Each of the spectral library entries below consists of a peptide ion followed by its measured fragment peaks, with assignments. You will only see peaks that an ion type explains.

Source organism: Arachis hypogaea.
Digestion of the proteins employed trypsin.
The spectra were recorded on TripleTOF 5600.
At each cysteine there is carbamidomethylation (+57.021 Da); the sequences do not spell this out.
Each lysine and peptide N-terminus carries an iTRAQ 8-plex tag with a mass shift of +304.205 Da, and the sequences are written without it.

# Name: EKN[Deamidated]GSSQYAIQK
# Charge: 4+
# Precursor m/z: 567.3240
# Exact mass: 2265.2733
m/z (Th)     rel_int      ion
136.0750     83           imm. Y
305.2122     37           cleaved tag
434.2530     27           b1
451.3177     100          y1
554.3157     10           b5-H2O(2+)
562.3460     56           y2-NH3
579.3805     55           y2
692.4600     27           y3
763.4836     10           y4
981.5748     57           b3
1038.6155    10           b4
1097.6466    11           a5
1125.6204    13           b5
1194.6587    21           b6-H2O
1212.6737    29           b6
1340.7300    98           b7
1475.7875    29           a8
1503.7992    47           b8
1574.8488    41           b9
END
Confidence: 0.98